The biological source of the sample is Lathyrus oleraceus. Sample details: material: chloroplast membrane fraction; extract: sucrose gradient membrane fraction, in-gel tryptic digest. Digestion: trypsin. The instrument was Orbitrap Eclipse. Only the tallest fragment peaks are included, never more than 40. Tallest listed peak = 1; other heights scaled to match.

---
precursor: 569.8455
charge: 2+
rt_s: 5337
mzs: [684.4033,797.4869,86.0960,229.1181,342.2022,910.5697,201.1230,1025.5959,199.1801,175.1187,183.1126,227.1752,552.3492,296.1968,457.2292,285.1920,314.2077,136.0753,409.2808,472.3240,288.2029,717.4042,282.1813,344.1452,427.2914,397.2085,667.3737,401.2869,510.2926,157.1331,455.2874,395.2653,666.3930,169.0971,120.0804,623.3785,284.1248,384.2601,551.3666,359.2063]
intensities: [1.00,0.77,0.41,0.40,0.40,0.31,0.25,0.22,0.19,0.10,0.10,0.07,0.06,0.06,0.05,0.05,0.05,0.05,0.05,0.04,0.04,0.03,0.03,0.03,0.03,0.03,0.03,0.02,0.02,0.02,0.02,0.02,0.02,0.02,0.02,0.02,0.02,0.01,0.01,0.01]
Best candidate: LDIIDPALLR, firm
Precursor error: +0.6 ppm
Explained intensity: 91%
Cleavages seen: 9 of 9
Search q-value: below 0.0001
Protein match: Inactive ATP-dependent zinc metalloprotease FTSHI 4 (KIW84_051984, A0A9D4WMH4)
Taxon: Pisum sativum
Measured neutral mass: 1137.676 Da
Peak labels: 86.0960 -> immonium L/I, 169.0971 -> internal-PA, 175.1187 -> y1, 199.1801 -> internal-II-28, 201.1230 -> a2, 227.1752 -> internal-II, 229.1181 -> b2, 282.1813 -> internal-PAL, 284.1248 -> internal-DPA, 285.1920 -> y5^2, 288.2029 -> y2, 314.2077 -> a3, 342.2022 -> b3, 384.2601 -> y3-17, 395.2653 -> internal-PALL, 397.2085 -> internal-IDPA, 401.2869 -> y3, 427.2914 -> a4, 455.2874 -> b4, 457.2292 -> internal-DIID, 472.3240 -> y4, 552.3492 -> y5-17, 666.3930 -> y6-18, 684.4033 -> y6, 797.4869 -> y7, 910.5697 -> y8, 1025.5959 -> y9